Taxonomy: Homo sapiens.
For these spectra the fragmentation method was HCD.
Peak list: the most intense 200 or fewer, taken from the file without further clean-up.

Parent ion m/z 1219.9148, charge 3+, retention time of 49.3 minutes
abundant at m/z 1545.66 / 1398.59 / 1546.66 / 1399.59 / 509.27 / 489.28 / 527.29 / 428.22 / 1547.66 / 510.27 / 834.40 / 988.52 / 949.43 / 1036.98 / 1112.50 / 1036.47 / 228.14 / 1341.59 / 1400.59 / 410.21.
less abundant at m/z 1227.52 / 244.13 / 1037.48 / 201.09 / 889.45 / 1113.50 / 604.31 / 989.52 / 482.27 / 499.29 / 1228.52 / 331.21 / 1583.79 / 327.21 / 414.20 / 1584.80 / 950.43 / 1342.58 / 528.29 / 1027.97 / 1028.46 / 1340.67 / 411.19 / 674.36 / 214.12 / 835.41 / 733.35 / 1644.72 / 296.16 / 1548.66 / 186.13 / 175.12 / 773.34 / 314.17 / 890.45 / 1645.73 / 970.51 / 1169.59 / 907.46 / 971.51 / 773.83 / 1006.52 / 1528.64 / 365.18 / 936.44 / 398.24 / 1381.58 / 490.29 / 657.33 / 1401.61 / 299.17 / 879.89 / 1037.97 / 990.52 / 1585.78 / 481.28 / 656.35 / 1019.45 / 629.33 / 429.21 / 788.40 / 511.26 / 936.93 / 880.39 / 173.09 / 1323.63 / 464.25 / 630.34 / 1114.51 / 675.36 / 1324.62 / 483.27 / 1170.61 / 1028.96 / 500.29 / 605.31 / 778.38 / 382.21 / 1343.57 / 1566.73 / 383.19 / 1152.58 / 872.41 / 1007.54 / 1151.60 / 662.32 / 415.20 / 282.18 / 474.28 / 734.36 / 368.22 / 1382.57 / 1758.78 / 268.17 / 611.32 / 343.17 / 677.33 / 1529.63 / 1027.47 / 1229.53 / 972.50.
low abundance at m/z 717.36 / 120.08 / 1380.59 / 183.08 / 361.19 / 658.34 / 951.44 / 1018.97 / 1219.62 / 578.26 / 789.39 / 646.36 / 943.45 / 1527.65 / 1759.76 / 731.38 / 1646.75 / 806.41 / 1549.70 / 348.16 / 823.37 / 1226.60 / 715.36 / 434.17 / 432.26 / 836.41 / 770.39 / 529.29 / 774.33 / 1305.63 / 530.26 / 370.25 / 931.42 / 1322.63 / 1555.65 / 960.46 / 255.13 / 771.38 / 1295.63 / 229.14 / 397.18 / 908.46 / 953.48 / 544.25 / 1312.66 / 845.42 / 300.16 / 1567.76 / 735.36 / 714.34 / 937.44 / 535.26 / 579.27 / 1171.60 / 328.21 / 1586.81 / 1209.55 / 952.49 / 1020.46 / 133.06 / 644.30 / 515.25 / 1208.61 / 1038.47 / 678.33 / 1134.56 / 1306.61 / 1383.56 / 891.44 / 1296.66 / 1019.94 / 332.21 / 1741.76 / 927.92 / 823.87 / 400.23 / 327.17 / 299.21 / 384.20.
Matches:
#1 NLMPYVSQVAIGRR(+0.98)EALNVFGNDYDTEDGTGVR [0.25]
#2 NLMPYVSQVAIGR(+0.98)REALNVFGNDYDTEDGTGVR [0.25]
#3 NLMPYVSQVAIGRREALN(+0.98)VFGNDYDTEDGTGVR [0.20]
#4 NLMPYVSQ(+0.98)VAIGRREALNVFGNDYDTEDGTGVR [0.15]
Localization is not certain.
Species: Homo sapiens
Neutral mass: 3656.723 Da
Fragment assignments, taking the likeliest candidate:
- 120.08: F immonium
- 173.09: internal-EA-CO
- 175.12: y1
- 183.08: internal-EA-H2O
- 186.13: internal-NV-CO
- 201.09: internal-EA
- 214.12: internal-NV
- 228.14: b2
- 229.14: b2 isotope
- 296.16: internal-EAL-H2O
- 299.17: internal-QVA
- 314.17: internal-EAL
- 327.21: internal-LNV
- 328.21: internal-LNV isotope
- 331.21: y3
- 332.21: y3 isotope
- 361.19: internal-NVF
- 398.24: internal-ALNV
- 428.22: internal-EALN
- 432.26: y4
- 434.17: internal-FGND
- 474.28: internal-LNVF
- 489.28: y5
- 490.29: y5 isotope
- 604.31: y6
- 605.31: y6 isotope
- 674.36: internal-PYVSQV
- 675.36: internal-PYVSQV isotope
- 733.35: y7
- 734.36: y7 isotope
- 735.36: y7 2nd isotope
- 773.34: y14 2+
- 773.83: y14 2+ isotope
- 774.33: y14 2+ 2nd isotope
- 834.40: y8
- 835.41: y8 isotope
- 836.41: y8 2nd isotope
- 879.89: y16 2+
- 880.39: y16 2+ isotope
- 927.92: y17-NH3 2+
- 931.42: y9-H2O
- 936.44: y17 2+
- 936.93: y17 2+ isotope
- 937.44: y17 2+ 2nd isotope
- 949.43: y9
- 950.43: y9 isotope
- 951.44: y9 2nd isotope
- 1007.54: b18 2+
- 1027.47: y19-H2O 2+
- 1036.47: y19 2+
- 1036.98: y19 2+ isotope
- 1037.48: y19 2+ 2nd isotope
- 1037.97: y19 2+ 3rd isotope
- 1112.50: y10
- 1113.50: y10 isotope
- 1114.51: y10 2nd isotope
- 1227.52: y11
- 1228.52: y11 isotope
- 1229.53: y11 2nd isotope
- 1380.59: y13-H2O
- 1398.59: y13
- 1399.59: y13 isotope
- 1400.59: y13 2nd isotope
- 1527.65: y14-H2O
- 1528.64: y14-NH3
- 1545.66: y14
- 1546.66: y14 isotope
- 1547.66: y14 2nd isotope
- 1548.66: y14 3rd isotope
- 1644.72: y15
- 1645.73: y15 isotope
- 1741.76: y16-NH3
- 1758.78: y16